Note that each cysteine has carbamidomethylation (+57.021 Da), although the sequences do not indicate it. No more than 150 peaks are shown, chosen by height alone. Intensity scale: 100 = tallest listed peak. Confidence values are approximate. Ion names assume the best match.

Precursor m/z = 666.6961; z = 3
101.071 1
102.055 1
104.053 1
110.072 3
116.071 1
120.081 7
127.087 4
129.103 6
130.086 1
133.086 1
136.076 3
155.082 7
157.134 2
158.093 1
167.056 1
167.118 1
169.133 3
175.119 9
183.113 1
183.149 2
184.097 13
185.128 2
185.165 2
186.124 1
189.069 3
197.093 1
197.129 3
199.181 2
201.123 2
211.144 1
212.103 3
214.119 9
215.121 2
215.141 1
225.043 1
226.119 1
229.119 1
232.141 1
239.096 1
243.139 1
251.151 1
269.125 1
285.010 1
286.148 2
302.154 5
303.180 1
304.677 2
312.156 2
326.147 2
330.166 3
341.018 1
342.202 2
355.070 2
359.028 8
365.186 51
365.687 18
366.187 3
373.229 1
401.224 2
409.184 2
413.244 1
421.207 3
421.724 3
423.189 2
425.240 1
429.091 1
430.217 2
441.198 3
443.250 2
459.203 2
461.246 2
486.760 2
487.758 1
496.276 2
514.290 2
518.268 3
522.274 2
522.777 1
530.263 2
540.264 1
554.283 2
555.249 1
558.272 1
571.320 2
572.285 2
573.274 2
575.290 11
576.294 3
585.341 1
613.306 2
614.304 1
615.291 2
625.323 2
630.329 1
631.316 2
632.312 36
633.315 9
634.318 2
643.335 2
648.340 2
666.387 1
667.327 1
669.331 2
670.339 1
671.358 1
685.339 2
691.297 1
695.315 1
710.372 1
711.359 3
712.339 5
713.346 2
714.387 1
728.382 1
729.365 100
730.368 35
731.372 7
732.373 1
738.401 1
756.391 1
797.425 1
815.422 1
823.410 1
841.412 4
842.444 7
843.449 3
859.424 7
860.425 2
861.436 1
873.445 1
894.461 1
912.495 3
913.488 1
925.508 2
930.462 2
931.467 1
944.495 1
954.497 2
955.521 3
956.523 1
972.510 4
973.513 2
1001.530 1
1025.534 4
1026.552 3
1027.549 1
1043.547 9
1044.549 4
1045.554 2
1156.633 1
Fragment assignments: [(729.365, "y8"), (365.186, "y8^2"), (632.312, "y7"), (730.368, "y8+i"), (365.687, "y8^2+i"), (575.290, "y6"), (633.315, "y7+i"), (1043.547, "b9"), (175.119, "y1"), (155.082, "int PG"), (859.424, "b7"), (842.444, "y9"), (731.372, "y8+2i"), (712.339, "y8-NH3"), (302.154, "b3"), (841.412, "b7-H2O"), (972.510, "b8"), (127.087, "int PG-CO"), (1044.549, "b9+i"), (1025.534, "b9-H2O"), (189.069, "b2"), (212.103, "int PGG"), (1026.552, "y11"), (912.495, "b18^2"), (576.294, "y6+i"), (366.187, "y8^2+2i"), (518.268, "y5"), (421.724, "y9^2"), (843.449, "y9+i"), (955.521, "y10"), (711.359, "y8-H2O"), (330.166, "int TK(+100.02)"), (421.207, "b7-H2O^2"), (860.425, "b7+i"), (530.263, "b5"), (954.497, "b8-H2O"), (157.134, "int LA-CO"), (401.224, "b4"), (286.148, "y2-NH3"), (973.513, "b8+i"), (925.508, "y18-NH3^2"), (631.316, "b6"), (443.250, "int TK(+100.02)L"), (430.217, "b7^2"), (522.274, "b9^2"), (514.290, "int TK(+100.02)LA"), (613.306, "b6-H2O"), (201.123, "int VE-CO"), (634.318, "y7+2i"), (486.760, "b8^2"), (342.202, "int K(+100.02)L"), (185.128, "int LA"), (713.346, "y8-NH3+i"), (1045.554, "b9+2i"), (312.156, "int TK(+100.02)-H2O"), (615.291, "y7-NH3"), (326.147, "int PGGGG"), (183.149, "int IP-CO"), (461.246, "y4"), (158.093, "y1-NH3"), (1156.633, "b10"), (269.125, "int PGGG"), (425.240, "int TK(+100.02)L-H2O"), (956.523, "y10+i"), (373.229, "a4"), (558.272, "y6-NH3"), (104.053, "immonium M"), (211.144, "int IP"), (1027.549, "y11+i"), (101.071, "immonium Q"), (861.436, "b7+2i"), (102.055, "immonium E"), (229.119, "int VE"), (522.777, "b9^2+i"), (614.304, "b6-H2O+i"), (732.373, "y8+3i"), (303.180, "y2")]
Plausible peptides:
  MGLVETK(+100.02)LAIIPGGGGTQR 0.99
Modified residues: succinylation on K7 | Monoisotopic mass: 1997.0616 Da | Matched intensity: 76% | Species: Mus musculus | Observed mass: 1997.066 Da

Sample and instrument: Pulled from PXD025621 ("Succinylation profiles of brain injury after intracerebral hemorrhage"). Source organism: Mus musculus. Conditions of this sample: strain: C57BL/6; material: brain tissue; treatment: sham (saline injection); time: 3 days after surgery; extract: succinyllysine-enriched peptides. The digesting enzyme was trypsin. Acquired on Q Exactive HF with HCD.